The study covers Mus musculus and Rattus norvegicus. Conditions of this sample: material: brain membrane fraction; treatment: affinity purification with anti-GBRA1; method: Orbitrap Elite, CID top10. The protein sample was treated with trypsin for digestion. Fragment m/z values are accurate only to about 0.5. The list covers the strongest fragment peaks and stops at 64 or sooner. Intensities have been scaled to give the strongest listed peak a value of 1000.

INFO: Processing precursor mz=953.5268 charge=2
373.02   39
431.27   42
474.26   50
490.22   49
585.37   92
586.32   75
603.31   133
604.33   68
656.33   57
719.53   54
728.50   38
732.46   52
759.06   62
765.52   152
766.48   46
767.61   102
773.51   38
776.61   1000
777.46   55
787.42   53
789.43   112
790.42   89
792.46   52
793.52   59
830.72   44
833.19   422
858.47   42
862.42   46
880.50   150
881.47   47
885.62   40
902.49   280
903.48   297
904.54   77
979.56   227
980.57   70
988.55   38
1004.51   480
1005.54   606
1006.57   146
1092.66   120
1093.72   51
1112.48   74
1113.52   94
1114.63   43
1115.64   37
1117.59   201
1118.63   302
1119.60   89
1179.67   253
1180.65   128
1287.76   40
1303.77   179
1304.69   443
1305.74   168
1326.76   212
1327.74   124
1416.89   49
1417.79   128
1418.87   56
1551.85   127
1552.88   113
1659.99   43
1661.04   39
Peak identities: 431.27: y4 | 490.22: b4 | 585.37: b5-H2O | 603.31: b5 | 604.33: b5 iso1 | 789.43: b6 | 792.46: y7 | 902.49: b7 | 1004.51: y9 | 1117.59: y10 | 1303.77: y11 | 1416.89: y12 | 1659.99: y14 | 1661.04: y14 iso1
Candidates:
- FVDKLWLPDTFIVNAK (firm)
Modified residues: none; Formula: C93H140N20O23; Error: -0.5 ppm; Explained intensity: 21%; Cleavages seen: 7 of 15; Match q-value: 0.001; Neutral mass: 1905.039 Da; Order taken from the database: F1-V2, D3-K4, P8-D9, T10-I12, V13-K16